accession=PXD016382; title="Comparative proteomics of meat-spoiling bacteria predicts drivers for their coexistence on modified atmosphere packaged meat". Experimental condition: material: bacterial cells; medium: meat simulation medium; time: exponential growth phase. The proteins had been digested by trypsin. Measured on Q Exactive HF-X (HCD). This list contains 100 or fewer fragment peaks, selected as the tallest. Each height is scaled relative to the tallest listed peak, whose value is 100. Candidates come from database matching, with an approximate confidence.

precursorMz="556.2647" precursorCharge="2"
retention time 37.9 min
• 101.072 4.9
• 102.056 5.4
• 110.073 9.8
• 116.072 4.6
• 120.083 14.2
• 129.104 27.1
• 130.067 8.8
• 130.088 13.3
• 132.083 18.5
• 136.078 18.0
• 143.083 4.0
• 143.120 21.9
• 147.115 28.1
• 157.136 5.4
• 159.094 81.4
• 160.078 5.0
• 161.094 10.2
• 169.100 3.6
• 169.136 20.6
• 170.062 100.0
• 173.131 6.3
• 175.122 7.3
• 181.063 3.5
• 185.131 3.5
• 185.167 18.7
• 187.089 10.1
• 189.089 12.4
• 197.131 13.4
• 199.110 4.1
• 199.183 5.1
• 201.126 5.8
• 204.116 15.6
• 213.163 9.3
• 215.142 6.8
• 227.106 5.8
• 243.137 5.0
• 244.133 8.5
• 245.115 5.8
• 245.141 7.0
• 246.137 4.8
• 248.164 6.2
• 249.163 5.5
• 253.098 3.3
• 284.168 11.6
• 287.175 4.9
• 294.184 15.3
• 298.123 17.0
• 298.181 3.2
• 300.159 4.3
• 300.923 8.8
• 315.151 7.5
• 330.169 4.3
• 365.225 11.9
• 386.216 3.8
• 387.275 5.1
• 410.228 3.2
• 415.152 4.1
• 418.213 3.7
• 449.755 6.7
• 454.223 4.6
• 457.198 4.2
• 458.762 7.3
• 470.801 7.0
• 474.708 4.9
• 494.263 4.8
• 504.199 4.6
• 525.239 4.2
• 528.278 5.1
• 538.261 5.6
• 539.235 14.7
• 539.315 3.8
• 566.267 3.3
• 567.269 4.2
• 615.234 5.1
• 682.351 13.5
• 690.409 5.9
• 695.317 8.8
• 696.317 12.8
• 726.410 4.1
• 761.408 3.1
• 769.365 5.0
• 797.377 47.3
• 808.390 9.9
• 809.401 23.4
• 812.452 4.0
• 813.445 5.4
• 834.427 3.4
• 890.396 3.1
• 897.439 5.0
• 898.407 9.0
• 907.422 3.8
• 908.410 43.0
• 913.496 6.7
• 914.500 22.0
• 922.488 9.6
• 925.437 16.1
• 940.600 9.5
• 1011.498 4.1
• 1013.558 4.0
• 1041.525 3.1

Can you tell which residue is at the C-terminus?
K = lysine.

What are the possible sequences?
WQDSTEAFK (confidence 99%)

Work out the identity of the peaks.
101.07  imm(Q)
102.06  imm(E)
120.08  imm(F)
129.10  y1-H2O
130.09  y1-NH3
147.12  y1
159.09  imm(W)
294.18  y2
298.12  b2-NH3
315.15  b2
365.23  y3
454.22  y8-H2O^2+
494.26  y4
682.35  y6
797.38  y7
907.42  y8-H2O
908.41  y8-NH3
925.44  y8